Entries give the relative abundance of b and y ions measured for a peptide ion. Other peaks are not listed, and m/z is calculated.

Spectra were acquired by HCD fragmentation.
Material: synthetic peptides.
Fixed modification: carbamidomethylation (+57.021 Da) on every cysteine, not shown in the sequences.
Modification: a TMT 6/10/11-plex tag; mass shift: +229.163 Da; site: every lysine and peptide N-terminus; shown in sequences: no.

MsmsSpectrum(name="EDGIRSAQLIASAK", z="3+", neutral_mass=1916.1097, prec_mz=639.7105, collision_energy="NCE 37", mass_to_charge=np.array([605.382,534.345,722.446,474.240,376.276,600.333,543.791,718.466,656.875,447.313,692.393,400.727,359.213,644.345,735.909,779.959,831.550,531.261,444.243,771.428,479.761,1086.574,1117.678,1199.658,693.935,959.609,515.827,637.393,958.516,1030.646,1312.742,1383.779,359.737]), ab=np.array([100.00,60.99,58.98,56.98,47.00,45.00,37.01,37.01,35.01,29.00,24.00,20.00,14.00,14.00,13.00,13.00,12.00,9.00,7.00,7.00,6.00,4.00,4.00,4.00,3.00,3.00,2.00,2.00,2.00,2.00,2.00,2.00,1.00]), assignment=["y4","y3","y12 2+","b2","y1","b9 2+","b8 2+","y5","b10 2+","y2","b11 2+","b5 2+","b1","b4","b12 2+","y13 2+","y6","b3","b6 2+","b13 2+","b7 2+","b8","y9","b9","y11 2+","y7","y8 2+","y10 2+","b7","y8","b10","b11","y5 2+"])

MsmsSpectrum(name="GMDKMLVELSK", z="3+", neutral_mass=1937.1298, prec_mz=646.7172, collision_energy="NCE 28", mass_to_charge=np.array([617.359,681.880,703.446,533.259,567.824]), ab=np.array([100.00,100.00,100.00,50.00,50.00]), assignment=["b7 2+","b8 2+","y8 2+","b3","b6 2+"])

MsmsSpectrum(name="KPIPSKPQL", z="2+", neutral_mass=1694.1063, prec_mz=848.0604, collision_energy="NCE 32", mass_to_charge=np.array([587.428,669.957,1108.693,898.556,797.565,782.513,357.213,1338.908,714.471,684.481,981.650,718.484,801.503,260.160,1011.640]), ab=np.array([100.00,74.02,56.98,47.00,28.00,25.00,13.00,6.00,5.00,3.00,3.00,2.00,2.00,1.00,1.00]), assignment=["b1","b6 2+","y8","y6","b3","b8 2+","y3","b6","y4","b2","b5","b7 2+","y5","y2","y7"])

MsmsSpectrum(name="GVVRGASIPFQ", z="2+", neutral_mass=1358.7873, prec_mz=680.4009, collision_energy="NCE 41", mass_to_charge=np.array([428.764,856.520,147.076,294.145,485.328,533.832,391.198,969.604,386.260,287.192,769.488,607.366,385.248,641.430,1073.610,974.542,349.729,504.282,875.473,698.451,1213.725]), ab=np.array([100.00,91.31,89.84,85.50,59.42,59.42,49.27,42.04,39.14,18.84,18.84,17.40,13.05,13.05,11.60,8.70,4.35,4.35,4.35,2.90,2.90]), assignment=["b7 2+","b7","y1","y2","b3","b9 2+","y3","b8","b2","b1","b6","b10 2+","b6 2+","b4","y10","y9","b5 2+","y4","y8","b5","b10"])

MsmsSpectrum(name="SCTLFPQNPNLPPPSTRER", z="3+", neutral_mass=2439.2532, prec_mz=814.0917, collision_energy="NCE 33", mass_to_charge=np.array([838.433,470.254,939.501,691.365,632.344,1177.587,842.448,1063.544,421.728,175.119,801.921,689.365,578.281,745.395,526.796,1133.578,317.202,373.201,1052.585,1062.536,1263.680,477.233,875.455,1388.683,1501.767,304.162,648.342,931.997,982.521]), ab=np.array([100.00,74.02,54.00,32.01,31.01,22.00,16.00,15.00,13.00,12.00,12.00,8.00,7.00,7.00,6.00,6.00,5.00,5.00,4.00,4.00,4.00,3.00,3.00,3.00,3.00,2.00,2.00,2.00,2.00]), assignment=["b5","y8 2+","y8","b4","y11 2+","b8","y7","b7","y7 2+","y1","y14 2+","y12 2+","b3","y6","y9 2+","b18 2+","b1","y6 2+","y9","y18 2+","y11","b2","y15 2+","b10","b11","y2","y5","y16 2+","y17 2+"])

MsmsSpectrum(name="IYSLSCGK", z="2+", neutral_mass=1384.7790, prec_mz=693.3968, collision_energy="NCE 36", mass_to_charge=np.array([1043.539,343.254,680.360,593.350,880.476,793.444,506.318,433.297,706.434,376.276,1010.518,953.496]), ab=np.array([100.00,85.99,71.00,56.01,50.00,45.00,39.99,28.00,23.00,21.00,5.00,4.00]), assignment=["y7","b1","y4","b3","y6","y5","b2","y2","b4","y1","b7","b6"])

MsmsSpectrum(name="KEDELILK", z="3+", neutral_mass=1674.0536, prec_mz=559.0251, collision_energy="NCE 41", mass_to_charge=np.array([416.252,480.774,489.360,537.316,376.276,593.858,602.444,960.540,831.498,358.739,715.528,844.570,1073.624,294.218,650.400,959.597,1186.708,587.428,1088.640,1299.792]), ab=np.array([100.00,75.00,50.00,49.00,45.00,20.00,20.00,13.00,10.00,9.00,9.00,9.00,9.00,5.00,4.00,4.00,4.00,3.00,3.00,1.00]), assignment=["b3 2+","b4 2+","y2","b5 2+","y1","b6 2+","y3","b4","b3","b2 2+","y4","y5","b5","b1 2+","b7 2+","y6","b6","b1","y7","b7"])

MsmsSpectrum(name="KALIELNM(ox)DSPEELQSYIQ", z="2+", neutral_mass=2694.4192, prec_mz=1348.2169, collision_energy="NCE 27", mass_to_charge=np.array([1275.182,1093.593,1218.640,1137.109,1029.563,973.021,1106.536,884.633,1502.865,1126.760,1193.568,638.314,1013.676,587.428,751.936,260.160,908.500,1240.803,1589.897,751.398,147.076,771.549,795.452,510.256,423.224,1387.838,658.465,880.441,1815.993]), ab=np.array([100.00,62.01,49.00,37.99,33.01,28.00,18.01,17.00,17.00,15.00,15.00,13.00,13.00,10.00,10.00,9.00,9.00,9.00,9.00,8.00,7.00,7.00,7.00,5.00,4.00,4.00,3.00,2.00,2.00]), assignment=["b18 2+","b15 2+","b17 2+","b16 2+","b14 2+","b13 2+","y9","b4","b9","b6","y10","y5","b5","b1","b9 2+","y2","b12 2+","b7","b10","y6","y1","b3","b10 2+","y4","y3","b8","b2","y7","b12"])

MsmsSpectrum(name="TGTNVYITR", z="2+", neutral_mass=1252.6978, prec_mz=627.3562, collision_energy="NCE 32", mass_to_charge=np.array([702.398,175.119,865.462,603.330,923.495,978.546,331.218,866.473,1079.593,276.167,552.314,489.287,389.251,651.382,765.425,388.239,433.740]), ab=np.array([100.00,84.03,79.79,71.29,36.18,27.66,23.40,22.34,22.34,12.77,12.77,10.64,8.51,7.45,7.45,6.38,1.06]), assignment=["b5","y1","b6","b4","y8","b7","b1","y7","b8","y2","y4","b3","y3","y5","y6","b2","y7 2+"])

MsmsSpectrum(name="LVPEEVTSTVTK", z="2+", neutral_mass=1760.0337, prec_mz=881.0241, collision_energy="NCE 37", mass_to_charge=np.array([343.254,442.323,477.323,1319.726,376.276,865.519,576.392,764.472,797.461,677.440,964.588,668.418,896.529,1093.630,1418.794,997.577,1222.673,1084.609,1185.656,1284.725]), ab=np.array([100.00,71.00,23.00,22.00,18.01,11.00,9.00,9.00,8.00,7.00,5.00,4.00,3.00,3.00,3.00,2.00,2.00,1.00,1.00,1.00]), assignment=["b1","b2","y2","y10","y1","y6","y3","y5","b5","y4","y7","b4","b6","y8","y11","b7","y9","b8","b9","b10"])

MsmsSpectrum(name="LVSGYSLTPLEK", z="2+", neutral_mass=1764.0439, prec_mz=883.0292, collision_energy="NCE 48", mass_to_charge=np.array([343.254,442.323,376.276,586.376,715.455,836.472,749.440,529.355,505.318,618.402,949.556,816.503]), ab=np.array([100.00,38.99,35.01,29.00,29.00,24.00,23.00,20.00,18.01,6.00,5.00,4.00]), assignment=["b1","b2","y1","b4","y4","b6","b5","b3","y2","y3","b7","y5"])